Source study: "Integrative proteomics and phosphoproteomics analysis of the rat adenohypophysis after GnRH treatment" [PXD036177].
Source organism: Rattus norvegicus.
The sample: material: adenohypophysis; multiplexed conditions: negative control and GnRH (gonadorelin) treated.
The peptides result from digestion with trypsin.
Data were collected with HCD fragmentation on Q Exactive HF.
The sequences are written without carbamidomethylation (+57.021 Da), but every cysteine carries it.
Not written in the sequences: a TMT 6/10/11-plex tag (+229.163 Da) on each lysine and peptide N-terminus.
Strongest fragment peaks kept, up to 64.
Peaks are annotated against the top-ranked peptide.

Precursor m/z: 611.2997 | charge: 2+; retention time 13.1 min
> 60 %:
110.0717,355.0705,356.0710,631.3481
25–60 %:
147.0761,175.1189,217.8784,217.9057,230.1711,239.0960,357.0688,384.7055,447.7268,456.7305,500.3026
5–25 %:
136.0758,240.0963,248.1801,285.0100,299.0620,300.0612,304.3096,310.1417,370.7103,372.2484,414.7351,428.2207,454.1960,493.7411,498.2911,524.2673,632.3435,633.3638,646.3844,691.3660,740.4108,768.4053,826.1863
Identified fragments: y1 at 147.0761; y2 at 310.1417; y4 at 454.1960; b2 at 372.2484; b3 at 500.3026; b4 at 631.3481; b5 at 768.4053; b5++ at 384.7055; b6++ at 428.2207; b7++ at 456.7305; b7-H2O++ at 447.7268; a5 at 740.4108; H immonium at 110.0717; Y immonium at 136.0758; whole tag at 230.1711
Sequence: AAQMHSGYQ (prob. 99%)
Mods: only the fixed ones | Molecular formula: C49[13C]4H81N14[15N]O16S | Calculated monoisotopic mass: 1220.5811 Da | Cleavages seen: 7 of 8 | Organism: Rattus norvegicus | Peptide ends: one end was not made by the enzyme